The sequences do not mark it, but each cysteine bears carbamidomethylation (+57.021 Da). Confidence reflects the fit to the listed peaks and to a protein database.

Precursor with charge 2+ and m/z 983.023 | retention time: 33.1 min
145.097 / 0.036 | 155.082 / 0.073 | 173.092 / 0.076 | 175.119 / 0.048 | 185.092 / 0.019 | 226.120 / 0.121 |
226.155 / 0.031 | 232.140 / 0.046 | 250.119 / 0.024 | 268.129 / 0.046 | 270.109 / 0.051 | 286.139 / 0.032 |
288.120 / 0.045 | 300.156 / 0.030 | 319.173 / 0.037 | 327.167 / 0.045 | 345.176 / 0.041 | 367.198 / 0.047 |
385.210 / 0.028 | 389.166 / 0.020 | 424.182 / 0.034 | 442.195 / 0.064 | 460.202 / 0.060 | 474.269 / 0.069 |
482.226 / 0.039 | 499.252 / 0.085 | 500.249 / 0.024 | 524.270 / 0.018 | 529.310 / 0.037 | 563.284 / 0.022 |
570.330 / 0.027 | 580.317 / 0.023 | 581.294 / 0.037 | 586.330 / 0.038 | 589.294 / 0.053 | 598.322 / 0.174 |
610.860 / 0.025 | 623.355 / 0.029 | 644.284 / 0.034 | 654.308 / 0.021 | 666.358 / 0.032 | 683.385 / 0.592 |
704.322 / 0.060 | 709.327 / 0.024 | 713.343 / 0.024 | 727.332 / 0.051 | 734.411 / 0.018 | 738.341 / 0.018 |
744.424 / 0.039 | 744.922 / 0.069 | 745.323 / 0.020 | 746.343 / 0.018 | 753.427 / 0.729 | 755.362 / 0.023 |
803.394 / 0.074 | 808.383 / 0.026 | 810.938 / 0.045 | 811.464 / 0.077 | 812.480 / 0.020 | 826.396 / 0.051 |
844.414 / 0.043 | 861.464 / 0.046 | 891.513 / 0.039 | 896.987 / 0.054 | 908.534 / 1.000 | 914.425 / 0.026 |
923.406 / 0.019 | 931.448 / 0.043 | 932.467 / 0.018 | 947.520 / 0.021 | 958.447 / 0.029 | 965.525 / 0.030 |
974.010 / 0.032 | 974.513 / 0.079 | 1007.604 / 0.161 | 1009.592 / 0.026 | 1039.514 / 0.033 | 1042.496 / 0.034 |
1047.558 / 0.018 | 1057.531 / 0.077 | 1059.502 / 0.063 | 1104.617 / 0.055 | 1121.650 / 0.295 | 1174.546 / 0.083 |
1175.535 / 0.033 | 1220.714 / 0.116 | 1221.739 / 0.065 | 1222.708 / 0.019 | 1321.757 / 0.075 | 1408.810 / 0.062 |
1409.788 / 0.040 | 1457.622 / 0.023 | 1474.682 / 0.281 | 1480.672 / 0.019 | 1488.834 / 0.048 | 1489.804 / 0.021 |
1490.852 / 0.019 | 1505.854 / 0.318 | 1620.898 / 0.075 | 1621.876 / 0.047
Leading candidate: ATATDPSTVNVPKPGPLSGR (0.99)
Modified residues: none
Elemental formula: C84H141N25O29
Calculated monoisotopic mass: 1964.0327 Da
From protein: NADH-ubiquinone oxidoreductase 24 kDa subunit, mitochondrial (FUG_LOCUS35063, A0A4U9EL48)
Residues: 258-277
Measured neutral mass: 1964.031 Da
Identified fragments: 145.097 [a2] | 155.082 [b2-H2O] | 173.092 [b2] | 175.119 [y1] | 185.092 [int(PS)] | 226.120 [b3-H2O] | 226.155 [int(PK)] | 232.140 [y2] | 268.129 [int(PST-H2O)] | 270.109 [int(ATD-H2O)] | 286.139 [int(PST)] | 288.120 [int(ATD)] | 319.173 [y3] | 327.167 [b4-H2O] | 345.176 [b4] | 385.210 [int(PSTV)] | 389.166 [int(TATD)] | 442.195 [b5-H2O] | 460.202 [b5] | 499.252 [int(PSTVN)] | 529.310 [y5] | 586.330 [y6] | 598.322 [int(PSTVNV)] | 610.860 [y12^2] | 644.284 [b7] | 666.358 [y7-NH3] | 683.385 [y7] | 727.332 [b8-H2O] | 744.424 [y15-H2O^2] | 744.922 [y15-NH3^2] | 745.323 [b8] | 753.427 [y15^2] | 810.938 [y16^2] | 811.464 [y8] | 826.396 [b9-H2O] | 844.414 [b9] | 861.464 [y17^2] | 891.513 [y9-NH3] | 896.987 [y18^2] | 908.534 [y9] | 947.520 [y19^2] | 958.447 [b10] | 974.010 [parent-H2O^2] | 974.513 [parent-NH3^2] | 1007.604 [y10] | 1039.514 [b11-H2O] | 1057.531 [b11] | 1104.617 [y11-NH3] | 1121.650 [y11] | 1220.714 [y12] | 1321.757 [y13] | 1408.810 [y14] | 1488.834 [y15-NH3] | 1505.854 [y15] | 1620.898 [y16]

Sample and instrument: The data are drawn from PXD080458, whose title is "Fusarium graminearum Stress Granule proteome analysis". The sample analysed here came from Fusarium graminearum. Conditions of this sample: extract: stress granule-enriched fraction. Enzyme used for proteolysis: trypsin. The measurements were made on Q Exactive.